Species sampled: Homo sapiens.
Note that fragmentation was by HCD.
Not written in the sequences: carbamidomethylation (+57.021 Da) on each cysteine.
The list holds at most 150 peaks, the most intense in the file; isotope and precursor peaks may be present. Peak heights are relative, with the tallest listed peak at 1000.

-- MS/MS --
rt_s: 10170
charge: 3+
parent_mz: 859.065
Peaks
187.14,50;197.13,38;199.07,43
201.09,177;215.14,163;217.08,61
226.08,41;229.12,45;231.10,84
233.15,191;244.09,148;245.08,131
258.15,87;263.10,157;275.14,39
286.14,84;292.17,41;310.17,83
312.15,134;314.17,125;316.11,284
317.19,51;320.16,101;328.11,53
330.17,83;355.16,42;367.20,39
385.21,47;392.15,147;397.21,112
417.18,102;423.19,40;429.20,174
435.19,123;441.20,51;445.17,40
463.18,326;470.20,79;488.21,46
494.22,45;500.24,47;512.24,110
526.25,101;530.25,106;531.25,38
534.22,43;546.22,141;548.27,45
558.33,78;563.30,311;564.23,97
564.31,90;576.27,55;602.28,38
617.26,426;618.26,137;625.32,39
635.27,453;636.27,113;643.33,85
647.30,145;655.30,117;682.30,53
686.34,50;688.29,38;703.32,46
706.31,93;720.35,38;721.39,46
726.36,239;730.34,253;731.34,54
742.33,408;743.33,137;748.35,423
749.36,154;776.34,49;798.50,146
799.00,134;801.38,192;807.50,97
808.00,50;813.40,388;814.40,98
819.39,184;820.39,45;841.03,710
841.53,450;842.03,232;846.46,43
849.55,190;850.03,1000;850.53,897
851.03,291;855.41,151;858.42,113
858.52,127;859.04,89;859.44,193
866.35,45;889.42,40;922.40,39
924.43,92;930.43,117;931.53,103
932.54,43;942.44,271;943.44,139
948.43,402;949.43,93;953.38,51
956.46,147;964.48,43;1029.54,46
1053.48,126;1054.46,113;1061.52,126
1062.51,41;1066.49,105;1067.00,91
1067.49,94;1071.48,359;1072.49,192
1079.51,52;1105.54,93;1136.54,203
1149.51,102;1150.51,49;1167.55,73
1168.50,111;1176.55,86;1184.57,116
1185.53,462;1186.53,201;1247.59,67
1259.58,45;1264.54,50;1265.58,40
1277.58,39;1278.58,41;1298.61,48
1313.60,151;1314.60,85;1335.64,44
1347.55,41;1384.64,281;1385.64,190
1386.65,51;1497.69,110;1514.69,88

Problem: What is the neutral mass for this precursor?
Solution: Neutral mass: 2574.173 Da; formula: (m/z − 1.00728) × 3.

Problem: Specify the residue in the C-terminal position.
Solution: Leucine or isoleucine, written L/I.

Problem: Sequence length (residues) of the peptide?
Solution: 23 residues.

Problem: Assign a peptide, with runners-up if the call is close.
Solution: {"TAFDEAIAELDTLNEESYKDSTL": "secure"}

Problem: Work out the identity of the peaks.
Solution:
  199.07 internal DT-H2O
  201.09 internal EA
  215.14 y2-H2O+
  217.08 internal DT
  226.08 internal NE-H2O
  229.12 internal LD
  233.15 y2+
  244.09 internal NE
  245.08 internal DE
  263.10 internal FD
  292.17 a3+
  312.15 internal LDT-H2O
  314.17 internal EAI
  316.11 internal DEA
  320.16 b3+
  330.17 internal LDT
  385.21 internal EAIA
  392.15 internal FDE
  417.18 b4-H2O+
  429.20 internal DEAI
  435.19 b4+
  463.18 internal AFDE
  494.22 internal SYKD
  546.22 b5-H2O+
  563.30 y5+
  564.23 b5+
  564.31 y5+ iso1
  617.26 b6-H2O+
  618.26 b6-H2O+ iso1
  635.27 b6+
  636.27 b6+ iso1
  726.36 y6+
  730.34 b7-H2O+
  731.34 b7-H2O+ iso1
  748.35 b7+
  749.36 b7+ iso1
  801.38 b8-H2O+
  813.40 y7+
  814.40 y7+ iso1
  819.39 b8+
  924.43 y8-H2O+
  930.43 b9-H2O+
  942.44 y8+
  943.44 y8+ iso1
  948.43 b9+
  949.43 b9+ iso1
  1053.48 y9-H2O+
  1054.46 y9-NH3+
  1061.52 b10+
  1071.48 y9+
  1168.50 y10-NH3+
  1176.55 b11+
  1185.53 y10+
  1186.53 y10+ iso1
  1259.58 b12-H2O+
  1298.61 y11+
  1514.69 y13+

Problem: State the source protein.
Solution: 14-3-3 protein beta/alpha (YWHAB, P31946), residues 196 to 218.

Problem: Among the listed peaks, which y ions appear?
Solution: y2, y5, y6, y7, y8, y9, y10, y11 and y13.